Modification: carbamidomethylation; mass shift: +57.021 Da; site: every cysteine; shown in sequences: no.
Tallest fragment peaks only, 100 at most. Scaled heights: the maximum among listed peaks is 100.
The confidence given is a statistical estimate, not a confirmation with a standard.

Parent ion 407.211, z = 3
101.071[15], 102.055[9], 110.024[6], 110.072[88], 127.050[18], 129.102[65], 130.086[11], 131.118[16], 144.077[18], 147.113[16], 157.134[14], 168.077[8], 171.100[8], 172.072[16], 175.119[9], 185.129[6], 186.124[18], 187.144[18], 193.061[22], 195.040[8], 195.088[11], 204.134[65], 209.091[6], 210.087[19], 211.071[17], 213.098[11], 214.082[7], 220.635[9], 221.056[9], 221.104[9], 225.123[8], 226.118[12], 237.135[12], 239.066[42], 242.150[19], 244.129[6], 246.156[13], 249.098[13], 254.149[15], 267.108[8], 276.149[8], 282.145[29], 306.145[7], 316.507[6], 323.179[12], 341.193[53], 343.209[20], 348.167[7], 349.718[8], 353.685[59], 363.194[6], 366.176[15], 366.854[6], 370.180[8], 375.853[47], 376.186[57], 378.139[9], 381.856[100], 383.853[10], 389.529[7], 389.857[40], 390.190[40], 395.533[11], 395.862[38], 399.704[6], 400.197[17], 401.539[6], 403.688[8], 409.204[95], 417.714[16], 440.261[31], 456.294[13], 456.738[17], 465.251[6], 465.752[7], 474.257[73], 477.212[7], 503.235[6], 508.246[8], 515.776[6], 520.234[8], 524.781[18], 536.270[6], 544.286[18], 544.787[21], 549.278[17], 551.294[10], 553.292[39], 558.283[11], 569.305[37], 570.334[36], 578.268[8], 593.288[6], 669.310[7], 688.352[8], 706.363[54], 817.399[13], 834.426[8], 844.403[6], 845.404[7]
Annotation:
101.071  immonium Q
102.055  immonium E
110.072  immonium H
129.102  y1-H2O
130.086  y1-NH3
144.077  a2
147.113  y1
171.100  y3 2+
172.072  b2
186.124  y2-H2O
195.088  internal HG
204.134  y2
220.635  y4 2+
237.135  internal VH
242.150  internal LQ
249.098  internal HE-H2O
267.108  internal HE
276.149  y5-H2O 2+
316.507  y8 3+
341.193  y3
348.167  internal HEV-H2O
353.685  y6 2+
366.176  internal HEV
401.539  precursor-NH3 3+
409.204  y7-NH3 2+
417.714  y7 2+
440.261  y4
465.251  y8-H2O 2+
465.752  y8-H2O 2+ isotope
474.257  y8 2+
503.235  internal HEVH
515.776  y9-H2O 2+
524.781  y9 2+
544.286  y10-H2O 2+
544.787  y10-H2O 2+ isotope
551.294  y5-H2O
553.292  y10 2+
569.305  y5
688.352  y6-H2O
706.363  y6
817.399  y7-NH3
834.426  y7
Candidate: NGTLQHEVHGK
ID confidence: 0.99
Mods: none
Chemical formula: C51H82N18O17
Calculated mass: 1218.6105 Da
Share of listed intensity explained: 52%
Taxon: Burkholderia thailandensis
Precursor neutral mass: 1218.611 Da

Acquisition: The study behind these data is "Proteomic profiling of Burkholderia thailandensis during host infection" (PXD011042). Organisms in this study: Homo sapiens and Burkholderia thailandensis. Recorded for this sample: extract: total lysate (input); fraction: gel band 9. Digested with trypsin. The mass spectrometer was Q Exactive.